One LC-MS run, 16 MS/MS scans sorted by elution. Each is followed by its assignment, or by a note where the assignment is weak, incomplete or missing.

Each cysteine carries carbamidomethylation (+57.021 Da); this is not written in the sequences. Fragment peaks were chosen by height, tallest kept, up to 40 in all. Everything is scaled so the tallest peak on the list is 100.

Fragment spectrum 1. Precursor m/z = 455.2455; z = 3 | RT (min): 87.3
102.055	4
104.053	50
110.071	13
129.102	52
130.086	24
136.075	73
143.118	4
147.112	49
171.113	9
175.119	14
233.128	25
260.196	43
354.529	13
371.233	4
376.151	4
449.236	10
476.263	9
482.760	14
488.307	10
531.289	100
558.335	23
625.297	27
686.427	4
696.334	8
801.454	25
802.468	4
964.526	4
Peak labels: 531.289 (y9 2+), 136.075 (imm Y), 104.053 (imm M), 801.454 (y7), 558.335 (y5), 482.760 (y8 2+), 175.119 (y1), 354.529 (y9 3+), 449.236 (precursor-NH3 3+), 171.113 (b2), 376.151 (internal PYD), 686.427 (y6), 964.526 (y8), 143.118 (a2)
Peptide candidates:
- IGMPYDKGQVVR isolated at M+1 (near certain, 99%)

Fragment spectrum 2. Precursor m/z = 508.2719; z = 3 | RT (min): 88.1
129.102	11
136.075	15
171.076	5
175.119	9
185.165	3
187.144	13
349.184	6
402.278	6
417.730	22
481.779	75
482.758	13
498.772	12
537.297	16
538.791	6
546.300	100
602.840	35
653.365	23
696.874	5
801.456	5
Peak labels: 546.300 (y9 2+), 481.779 (y8 2+), 602.840 (y10 2+), 653.365 (y11 2+), 537.297 (y9-H2O 2+), 129.102 (y1-H2O), 402.278 (y3), 696.874 (y12 2+)
Peptide candidates:
- ESTLEGFRAEVRK isolated at M+1 (near certain, 99%)

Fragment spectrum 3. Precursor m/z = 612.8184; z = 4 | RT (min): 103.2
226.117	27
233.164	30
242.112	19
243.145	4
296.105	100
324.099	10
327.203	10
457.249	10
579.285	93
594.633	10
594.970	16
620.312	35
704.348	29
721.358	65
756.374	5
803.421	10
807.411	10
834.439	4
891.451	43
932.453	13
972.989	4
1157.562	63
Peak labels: 721.358 (y6), 891.451 (y16 2+), 620.312 (y5), 233.164 (a2), 226.117 (internal QP), 594.970 (y16 3+ isotope), 594.633 (y16 3+), 807.411 (b14 2+), 457.249 (y4), 243.145 (b2-H2O), 972.989 (y17 2+), 834.439 (y7)
Peptide candidates:
- LFNKYPGIQRGDSHLTYGQPR isolated at M+1 (toss-up, 50%)
- LFNKYPAINRGDSHLTYGQPR isolated at M+1 (long shot, 35%)

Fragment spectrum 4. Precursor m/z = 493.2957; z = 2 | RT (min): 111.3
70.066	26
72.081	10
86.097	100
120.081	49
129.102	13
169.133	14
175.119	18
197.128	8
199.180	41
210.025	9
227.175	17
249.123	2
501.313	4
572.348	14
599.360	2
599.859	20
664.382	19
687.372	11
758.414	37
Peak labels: 86.097 (imm L/I), 199.180 (a2), 758.414 (y8), 175.119 (y1), 227.175 (b2), 572.348 (y6), 687.372 (y7), 72.081 (imm V), 501.313 (y5)
Peptide candidates:
- LLADAGGVLR isolated at M+1 (near certain, 99%)

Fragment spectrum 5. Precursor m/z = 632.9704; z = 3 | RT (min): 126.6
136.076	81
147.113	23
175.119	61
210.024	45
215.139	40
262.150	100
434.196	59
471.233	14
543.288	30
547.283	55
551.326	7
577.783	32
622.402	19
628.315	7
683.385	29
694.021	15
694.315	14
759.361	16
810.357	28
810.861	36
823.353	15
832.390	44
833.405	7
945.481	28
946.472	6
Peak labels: 262.150 (y2), 136.076 (imm Y), 175.119 (y1), 434.196 (y4), 547.283 (y5), 832.390 (b7), 945.481 (b8), 759.361 (y7-CH4SO), 823.353 (y7), 471.233 (b4), 694.315 (y6)
Peptide candidates:
- YGIHPTYIQEM(+15.99)LGDSR isolated at M+1 (near certain, 99%)

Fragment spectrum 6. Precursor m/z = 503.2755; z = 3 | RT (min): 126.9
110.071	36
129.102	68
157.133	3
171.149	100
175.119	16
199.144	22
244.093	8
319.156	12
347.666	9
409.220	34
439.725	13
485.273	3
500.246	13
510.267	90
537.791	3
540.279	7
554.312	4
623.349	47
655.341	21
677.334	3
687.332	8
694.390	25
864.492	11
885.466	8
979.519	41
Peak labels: 171.149 (a2), 510.267 (y4), 623.349 (y5), 979.519 (y9), 409.220 (y3), 694.390 (y6), 199.144 (b2), 655.341 (y12 2+), 175.119 (y1), 864.492 (y8), 885.466 (b9), 554.312 (y10 2+)
Peptide candidates:
- VVSDKN(+0.98)GLALTFSR (near certain, 99%)

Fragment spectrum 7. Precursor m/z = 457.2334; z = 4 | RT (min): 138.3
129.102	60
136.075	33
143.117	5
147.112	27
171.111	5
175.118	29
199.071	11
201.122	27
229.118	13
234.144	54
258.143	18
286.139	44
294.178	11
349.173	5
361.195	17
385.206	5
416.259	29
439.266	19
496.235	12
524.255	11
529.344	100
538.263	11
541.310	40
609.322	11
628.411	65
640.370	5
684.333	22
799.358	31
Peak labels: 129.102 (y1-H2O), 234.144 (y2), 147.112 (y1), 258.143 (b3), 496.235 (y4), 609.322 (y5), 143.117 (a2), 171.111 (b2), 349.173 (y3)
Peptide candidates:
- IGSEARKDMEVLFDSK isolated at M+1 (very likely, 90%)

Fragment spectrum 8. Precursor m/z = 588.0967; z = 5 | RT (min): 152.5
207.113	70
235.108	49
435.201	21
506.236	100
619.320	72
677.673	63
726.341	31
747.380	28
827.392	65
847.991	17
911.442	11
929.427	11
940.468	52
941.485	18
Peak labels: 506.236 (b4), 619.320 (b5), 677.673 (y17 3+), 747.380 (b6), 435.201 (b3), 911.442 (y8)
Peptide candidates:
- RYDALQASPLFRPMQYSEDHAQIAK isolated at M+1 (toss-up, 60%)
- RYDALQASPLFRPM(+15.99)QFSEDHAQIAK isolated at M+1 (long shot, 25%)

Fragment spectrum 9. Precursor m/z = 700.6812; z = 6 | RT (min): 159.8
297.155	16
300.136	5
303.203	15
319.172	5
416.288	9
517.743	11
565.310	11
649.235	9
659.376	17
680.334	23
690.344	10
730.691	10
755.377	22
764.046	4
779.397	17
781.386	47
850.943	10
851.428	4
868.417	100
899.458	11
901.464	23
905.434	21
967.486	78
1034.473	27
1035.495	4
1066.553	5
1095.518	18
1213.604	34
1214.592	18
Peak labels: 1213.604 (b10), 901.464 (y16 2+), 755.377 (b13 2+), 1095.518 (y20 2+), 779.397 (y7), 297.155 (internal PQA), 730.691 (y20 3+), 850.943 (y15 2+), 300.136 (internal APM)
Peptide candidates:
- IWEQTYVHGVPQAPMAVVGDSETTGTHIHFKPSAETFK isolated at M+3 (toss-up, 55%)

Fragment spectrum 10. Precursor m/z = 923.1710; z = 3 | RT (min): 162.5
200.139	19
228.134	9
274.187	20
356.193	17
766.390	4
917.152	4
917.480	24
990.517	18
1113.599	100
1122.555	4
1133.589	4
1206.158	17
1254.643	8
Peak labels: 1113.599 (y21 2+), 200.139 (a2), 356.193 (b3), 1206.158 (y23 2+), 228.134 (b2), 1133.589 (b21 2+)
Peptide candidates:
- NLQGKPLYVVTYGSFANRDAAVAAIK isolated at M+1 (toss-up, 60%)

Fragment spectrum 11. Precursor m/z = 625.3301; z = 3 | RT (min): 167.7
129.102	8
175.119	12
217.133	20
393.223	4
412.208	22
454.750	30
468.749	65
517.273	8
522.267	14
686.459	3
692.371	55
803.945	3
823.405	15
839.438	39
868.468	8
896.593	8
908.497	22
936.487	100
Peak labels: 936.487 (b8), 468.749 (b8 2+), 692.371 (y6), 839.438 (y7), 412.208 (b7 2+), 908.497 (a8), 823.405 (b7), 522.267 (y4), 175.119 (y1), 517.273 (b9 2+), 393.223 (y3)
Peptide candidates:
- HEIRAESLPFGIEAFR isolated at M+2 (likely, 65%)
- HEIRADTLPFGIEAFR isolated at M+2 (long shot, 25%)

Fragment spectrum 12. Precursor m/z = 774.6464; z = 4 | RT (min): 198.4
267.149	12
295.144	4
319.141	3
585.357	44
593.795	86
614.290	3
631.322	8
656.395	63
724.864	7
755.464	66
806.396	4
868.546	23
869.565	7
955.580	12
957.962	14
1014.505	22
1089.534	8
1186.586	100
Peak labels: 1186.586 (y10), 593.795 (y10 2+), 1014.505 (y8-H2O), 631.322 (b6), 1089.534 (y9), 724.864 (b14 2+), 806.396 (b15 2+), 319.141 (b3), 614.290 (b6-NH3)
Peptide candidates:
- FGNVNVAATAKPYDYLAIPGQNEWNLTK isolated at M+1 (toss-up, 60%)

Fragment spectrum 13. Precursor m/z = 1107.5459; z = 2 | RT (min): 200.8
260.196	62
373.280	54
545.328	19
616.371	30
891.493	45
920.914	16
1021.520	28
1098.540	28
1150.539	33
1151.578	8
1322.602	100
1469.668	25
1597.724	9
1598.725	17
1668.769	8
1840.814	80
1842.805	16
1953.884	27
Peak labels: none
Peptide candidates: no confident match

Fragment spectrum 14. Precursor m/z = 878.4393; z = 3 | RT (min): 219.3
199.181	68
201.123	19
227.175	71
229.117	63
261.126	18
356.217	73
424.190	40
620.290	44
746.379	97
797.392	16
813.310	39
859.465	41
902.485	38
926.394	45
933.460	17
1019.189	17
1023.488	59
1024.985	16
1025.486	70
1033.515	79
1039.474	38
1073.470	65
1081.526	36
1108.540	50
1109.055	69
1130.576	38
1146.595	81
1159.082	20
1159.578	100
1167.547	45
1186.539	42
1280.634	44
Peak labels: 1159.578 (y19 2+ isotope), 356.217 (internal LLE), 1023.488 (y16 2+), 1108.540 (y18 2+), 926.394 (y7), 1167.547 (y9), 620.290 (b11 2+), 1280.634 (y10), 813.310 (y6), 1039.474 (y8), 1159.082 (y19 2+), 933.460 (y15-NH3 2+), 797.392 (b14 2+)
Peptide candidates:
- DSLTGLYNHTHILQLLEDCSFR isolated at M+1 (very likely, 90%)

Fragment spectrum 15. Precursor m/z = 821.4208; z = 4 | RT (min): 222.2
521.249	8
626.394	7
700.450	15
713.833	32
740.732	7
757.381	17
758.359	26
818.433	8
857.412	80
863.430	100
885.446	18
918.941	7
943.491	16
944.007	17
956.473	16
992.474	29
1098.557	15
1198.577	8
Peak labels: 863.430 (y15 2+), 992.474 (y17 2+), 758.359 (y13 2+), 885.446 (y7), 757.381 (y6), 956.473 (y8), 521.249 (y4), 1198.577 (y10), 918.941 (y16-H2O 2+), 626.394 (b6)
Peptide candidates:
- LTQAVLLMEANIEEPLTTDEIAQHVCVSR isolated at M+2 (very likely, 85%)

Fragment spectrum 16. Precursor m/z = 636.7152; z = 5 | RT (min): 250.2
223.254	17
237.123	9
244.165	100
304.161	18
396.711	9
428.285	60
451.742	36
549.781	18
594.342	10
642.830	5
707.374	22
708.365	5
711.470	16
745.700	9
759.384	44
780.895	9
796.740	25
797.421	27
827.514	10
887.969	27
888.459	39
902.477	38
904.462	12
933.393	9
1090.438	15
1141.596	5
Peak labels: 244.165 (y2), 887.969 (y15 2+), 796.740 (y20 3+), 549.781 (y9 2+), 780.895 (y13 2+)
Peptide candidates:
- SMGSGANWLYSHLTLFMALHYQFAAHPK isolated at M+1 (toss-up, 60%)

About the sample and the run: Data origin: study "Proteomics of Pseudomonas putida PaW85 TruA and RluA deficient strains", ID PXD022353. Sample from Pseudomonas putida KT2440. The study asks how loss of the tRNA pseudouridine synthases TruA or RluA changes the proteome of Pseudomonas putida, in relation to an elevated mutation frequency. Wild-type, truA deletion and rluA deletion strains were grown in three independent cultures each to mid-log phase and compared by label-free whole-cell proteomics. Sample conditions: strain: PaW85 (KT2440 isogenic); material: whole cells; genotype: wild type; medium: M9 glucose + casamino acids; time: mid-log phase. The proteins underwent trypsin digestion. MS used: LTQ Orbitrap XL.